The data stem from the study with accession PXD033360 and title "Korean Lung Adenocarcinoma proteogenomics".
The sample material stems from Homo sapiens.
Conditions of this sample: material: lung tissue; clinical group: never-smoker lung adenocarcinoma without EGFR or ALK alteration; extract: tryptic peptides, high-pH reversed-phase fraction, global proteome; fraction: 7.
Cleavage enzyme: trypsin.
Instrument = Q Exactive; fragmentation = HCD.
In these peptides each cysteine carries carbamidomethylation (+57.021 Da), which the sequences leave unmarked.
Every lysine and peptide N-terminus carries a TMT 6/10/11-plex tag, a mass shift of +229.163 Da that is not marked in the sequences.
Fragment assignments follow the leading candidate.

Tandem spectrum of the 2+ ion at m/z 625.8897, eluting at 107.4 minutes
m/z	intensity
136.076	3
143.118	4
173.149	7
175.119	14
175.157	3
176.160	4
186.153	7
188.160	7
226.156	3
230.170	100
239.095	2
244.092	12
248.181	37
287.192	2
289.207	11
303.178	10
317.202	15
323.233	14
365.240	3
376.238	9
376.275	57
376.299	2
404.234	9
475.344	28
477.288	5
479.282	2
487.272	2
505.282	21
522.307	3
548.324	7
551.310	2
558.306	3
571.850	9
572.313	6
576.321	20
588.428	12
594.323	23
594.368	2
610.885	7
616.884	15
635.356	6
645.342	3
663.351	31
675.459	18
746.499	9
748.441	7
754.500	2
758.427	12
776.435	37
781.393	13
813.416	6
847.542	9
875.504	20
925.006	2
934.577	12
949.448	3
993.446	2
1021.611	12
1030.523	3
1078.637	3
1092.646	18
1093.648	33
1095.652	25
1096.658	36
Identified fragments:
y(1) 376.28
y(2) 475.34
y(3) 588.43
y(4) 675.46
y(5) 746.50
y(6) 847.54
y(7) 934.58
b(1) 317.20
b(2) 404.23
b(3) 505.28
b(4) 576.32
b(5) 663.35
b(6) 776.44
b(7) 875.50
y(5)-17^2 365.24
b(3)-18 487.27
b(4)-18 558.31
b(5)-18 645.34
b(6)-18 758.43
a(1) 289.21
a(2) 376.24
a(3) 477.29
a(4) 548.32
a(5) 635.36
a(6) 748.44
p-18^2 616.88
tag ion 230.17
Call: SSTASLVK, 99%
Elemental formula: C49[13C]8H101N11[15N]2O17
Calculated monoisotopic mass: 1249.7647 Da
Error: +0.1 ppm
Matched intensity: 58%
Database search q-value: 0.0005
Protein: WD repeat-containing protein 46 (WDR46, O15213)
Species: Homo sapiens
Neutral mass: 1249.765 Da
Residues whose order the peaks leave open: none